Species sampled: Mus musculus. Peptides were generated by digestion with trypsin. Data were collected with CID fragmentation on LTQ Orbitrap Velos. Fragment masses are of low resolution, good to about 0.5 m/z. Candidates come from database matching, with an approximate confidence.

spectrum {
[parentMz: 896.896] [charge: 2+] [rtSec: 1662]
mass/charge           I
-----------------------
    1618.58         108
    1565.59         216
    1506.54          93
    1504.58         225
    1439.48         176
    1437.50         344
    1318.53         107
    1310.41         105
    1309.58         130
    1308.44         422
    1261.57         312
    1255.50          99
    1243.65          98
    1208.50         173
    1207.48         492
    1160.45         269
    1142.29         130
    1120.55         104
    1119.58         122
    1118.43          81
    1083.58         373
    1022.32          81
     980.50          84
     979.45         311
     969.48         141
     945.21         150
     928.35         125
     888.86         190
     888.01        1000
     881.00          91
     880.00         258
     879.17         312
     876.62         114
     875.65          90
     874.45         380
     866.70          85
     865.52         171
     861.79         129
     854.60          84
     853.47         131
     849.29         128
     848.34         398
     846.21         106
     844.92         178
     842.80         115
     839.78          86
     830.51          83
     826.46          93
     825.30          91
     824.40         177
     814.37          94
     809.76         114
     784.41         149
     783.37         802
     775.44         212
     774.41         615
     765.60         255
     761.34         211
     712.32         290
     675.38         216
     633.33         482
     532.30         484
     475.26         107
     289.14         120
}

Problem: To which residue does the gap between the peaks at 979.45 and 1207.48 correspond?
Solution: The spacing of 228.03 matches cysteine (C) with N-ethylmaleimide, whose residue mass is 228.06.

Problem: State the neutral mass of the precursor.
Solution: From (m/z − 1.00728) × 2 we get 1791.777 Da.

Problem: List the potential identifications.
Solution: NIQETC[+125.0477]MSQTGWNR
ID confidence: very strong, 99%

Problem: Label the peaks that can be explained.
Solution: 289.14 [y2], 475.26 [y3], 532.30 [y4], 633.33 [y5], 761.34 [y6], 774.41 [y12-H2O++], 783.37 [y12++], 814.37 [b6], 839.78 [y13++], 848.34 [y7], 849.29 [y7 iso1], 888.01 [precursor-H2O++], 928.35 [b7-NH3], 945.21 [b7], 979.45 [y8], 980.50 [y8 iso1], 1160.45 [b9], 1207.48 [y9], 1208.50 [y9 iso1], 1261.57 [b10], 1308.44 [y10], 1309.58 [y10 iso1], 1318.53 [b11], 1437.50 [y11], 1504.58 [b12], 1565.59 [y12], 1618.58 [b13]

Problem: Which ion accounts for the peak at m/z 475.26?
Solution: The ion observed at m/z 475.26 is y3. It represents the last 3 residues (WNR), charge 1+.